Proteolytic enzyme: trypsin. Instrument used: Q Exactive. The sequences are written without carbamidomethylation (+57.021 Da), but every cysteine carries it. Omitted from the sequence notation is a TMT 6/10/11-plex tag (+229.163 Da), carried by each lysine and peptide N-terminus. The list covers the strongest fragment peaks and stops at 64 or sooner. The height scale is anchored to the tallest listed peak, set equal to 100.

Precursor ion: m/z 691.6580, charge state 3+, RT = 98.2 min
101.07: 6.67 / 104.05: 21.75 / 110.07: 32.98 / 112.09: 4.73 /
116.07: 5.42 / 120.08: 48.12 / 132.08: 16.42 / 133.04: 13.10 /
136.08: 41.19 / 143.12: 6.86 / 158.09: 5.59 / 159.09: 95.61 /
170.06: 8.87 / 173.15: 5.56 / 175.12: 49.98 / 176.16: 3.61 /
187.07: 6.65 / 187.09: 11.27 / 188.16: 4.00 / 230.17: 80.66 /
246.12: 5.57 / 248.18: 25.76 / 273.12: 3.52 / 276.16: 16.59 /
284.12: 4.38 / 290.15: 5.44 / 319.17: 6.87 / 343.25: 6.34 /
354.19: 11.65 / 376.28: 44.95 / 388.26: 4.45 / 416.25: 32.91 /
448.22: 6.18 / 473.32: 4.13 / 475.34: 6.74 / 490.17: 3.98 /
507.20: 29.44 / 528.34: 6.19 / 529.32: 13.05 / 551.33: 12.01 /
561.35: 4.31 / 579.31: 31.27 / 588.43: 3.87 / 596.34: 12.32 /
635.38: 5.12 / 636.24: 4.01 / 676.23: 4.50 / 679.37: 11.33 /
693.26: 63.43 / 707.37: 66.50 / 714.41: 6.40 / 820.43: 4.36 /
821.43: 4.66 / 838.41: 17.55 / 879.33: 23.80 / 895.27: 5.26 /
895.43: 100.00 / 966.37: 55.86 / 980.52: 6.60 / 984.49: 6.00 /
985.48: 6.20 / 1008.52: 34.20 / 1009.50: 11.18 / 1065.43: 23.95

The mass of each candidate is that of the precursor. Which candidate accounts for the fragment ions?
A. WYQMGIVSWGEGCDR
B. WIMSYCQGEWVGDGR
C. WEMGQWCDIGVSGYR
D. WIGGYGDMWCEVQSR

A, sequence WYQMGIVSWGEGCDR. b and y ion matches: 14 for A, 3 for B, 2 for C and 3 for D.

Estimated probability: 0.99
Peak labels: 101.07 [immonium Q]; 104.05 [immonium M]; 112.09 [immonium R-17]; 133.04 [immonium C(cam)]; 136.08 [immonium Y]; 158.09 [y1-17]; 159.09 [immonium W]; 175.12 [y1]; 187.07 [internal GE]; 230.17 [cleaved tag]; 273.12 [y2-17]; 290.15 [y2]; 388.26 [a1]; 416.25 [b1]; 490.17 [y4-17]; 507.20 [y4]; 579.31 [b2]; 636.24 [y5]; 676.23 [y6-17]; 679.37 [a3]; 693.26 [y6]; 707.37 [b3]; 838.41 [b4]; 879.33 [y7]; 895.43 [b5]; 966.37 [y8]; 980.52 [a6]; 1008.52 [b6]; 1065.43 [y9]